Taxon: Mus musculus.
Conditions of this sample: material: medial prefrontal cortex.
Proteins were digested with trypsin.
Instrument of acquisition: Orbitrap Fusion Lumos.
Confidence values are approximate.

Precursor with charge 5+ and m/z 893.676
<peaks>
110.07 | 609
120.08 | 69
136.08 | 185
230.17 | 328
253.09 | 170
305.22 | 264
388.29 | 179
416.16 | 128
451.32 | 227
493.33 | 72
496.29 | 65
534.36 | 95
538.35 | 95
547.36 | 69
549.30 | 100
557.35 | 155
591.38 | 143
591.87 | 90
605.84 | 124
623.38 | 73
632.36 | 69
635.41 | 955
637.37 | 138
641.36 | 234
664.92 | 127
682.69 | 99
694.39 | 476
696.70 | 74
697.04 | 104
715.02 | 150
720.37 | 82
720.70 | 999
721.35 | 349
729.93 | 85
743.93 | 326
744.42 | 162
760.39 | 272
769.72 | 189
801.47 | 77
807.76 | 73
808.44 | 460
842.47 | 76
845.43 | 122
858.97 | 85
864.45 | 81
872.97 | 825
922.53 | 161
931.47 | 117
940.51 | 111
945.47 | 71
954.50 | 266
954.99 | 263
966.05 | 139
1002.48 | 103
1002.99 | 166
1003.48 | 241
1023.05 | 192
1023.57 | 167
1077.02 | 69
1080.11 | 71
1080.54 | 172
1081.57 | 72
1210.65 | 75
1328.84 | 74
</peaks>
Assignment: [TMTpro]-K[TMTpro]FTQC[Carbamidomethyl]NVEEYHDFLNSGGGAC[Carbamidomethyl]LFNK[TMTpro]PSK[TMTpro]
Assignment confidence: 0.99
Calculated mass: 4463.3149 Da | Explained intensity: 66% | Bond coverage: 22 of 27 | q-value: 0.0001 | Organism: Mus musculus | Neutral mass: 4463.344 Da
Peak assignments:
H immonium 110.07
F immonium 120.08
Y immonium 136.08
internal HD 253.09
tag ion 305.22
internal YHD 416.16
y1 451.32
b3++ 493.33
y4++ 534.36
y2 538.35
internal NK[TMTpro] 547.36
b4++ 557.35
y5++ 591.38
y3 635.41
b5++ 637.37
y6++ 664.92
b6++ 694.39
b12+++ 720.70
b7++ 743.93
b13+++ 769.72
y8++ 801.47
b8++ 808.44
b15+++ 845.43
b9-NH3++ 864.45
b9++ 872.97
y12++ 922.53
b19+++ 931.47
b10++ 954.50
y13++ 966.05
y14++ 1023.05
b12++ 1080.54
y17++ 1210.65
y6 1328.84